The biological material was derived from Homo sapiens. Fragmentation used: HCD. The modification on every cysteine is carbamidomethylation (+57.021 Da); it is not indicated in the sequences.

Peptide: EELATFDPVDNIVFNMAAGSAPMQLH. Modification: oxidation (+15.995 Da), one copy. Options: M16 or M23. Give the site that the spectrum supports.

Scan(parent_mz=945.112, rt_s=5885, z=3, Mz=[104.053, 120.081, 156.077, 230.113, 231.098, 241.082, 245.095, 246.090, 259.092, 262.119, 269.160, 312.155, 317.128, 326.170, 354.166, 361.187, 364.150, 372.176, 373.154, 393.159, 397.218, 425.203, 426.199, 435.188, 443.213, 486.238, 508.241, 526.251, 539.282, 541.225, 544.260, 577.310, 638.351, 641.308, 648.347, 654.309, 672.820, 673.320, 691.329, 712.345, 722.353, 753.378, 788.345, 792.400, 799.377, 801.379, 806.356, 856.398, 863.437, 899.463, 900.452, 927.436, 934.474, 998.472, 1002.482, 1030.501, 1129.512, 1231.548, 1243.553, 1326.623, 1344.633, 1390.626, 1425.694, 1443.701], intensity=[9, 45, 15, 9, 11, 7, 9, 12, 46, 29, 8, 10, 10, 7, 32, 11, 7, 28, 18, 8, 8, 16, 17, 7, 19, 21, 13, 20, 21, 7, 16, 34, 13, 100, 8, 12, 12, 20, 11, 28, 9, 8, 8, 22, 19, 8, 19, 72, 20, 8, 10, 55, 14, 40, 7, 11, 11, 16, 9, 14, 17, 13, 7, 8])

Modified at M23: EELATFDPVDNIVFNMAAGSAPM[Oxidation]QLH. Agreement with y5 at 641.308, y8 at 856.398 and y9 at 927.436 is found for M23 but not for M16.

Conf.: 0.98
Assignments: 156.077 is y1, 269.160 is y2, 397.218 is y3, 641.308 is y5, 712.345 is y6, 799.377 is y7, 856.398 is y8, 927.436 is y9, 998.472 is y10, 1129.512 is y11, 1243.553 is y12, 1390.626 is y13, 259.092 is b2, 372.176 is b3, 443.213 is b4, 544.260 is b5, 691.329 is b6, 806.356 is b7, 1002.482 is b9, 1231.548 is b11, 1344.633 is b12, 1443.701 is b13, 577.310 is y5-CH4SO, 648.347 is y6-CH4SO, 792.400 is y8-CH4SO, 863.437 is y9-CH4SO, 934.474 is y10-CH4SO, 241.082 is b2-H2O, 354.166 is b3-H2O, 425.203 is b4-H2O, 526.251 is b5-H2O, 673.320 is b6-H2O, 788.345 is b7-H2O, 1326.623 is b12-H2O, 1425.694 is b13-H2O, 231.098 is a2, 245.095 is PM[Oxidation] internal, 246.090 is NM internal, 262.119 is FN internal, 312.155 is DPV internal, 317.128 is NMA internal, 361.187 is VFN internal, 364.150 is TFD internal, 373.154 is PM[Oxidation]Q internal, 393.159 is FNM internal, 426.199 is PVDN internal, 435.188 is ATFD internal, 486.238 is PM[Oxidation]QL internal, 539.282 is PVDNI internal, 638.351 is PVDNIV internal, 104.053 is immonium M, 120.081 is immonium F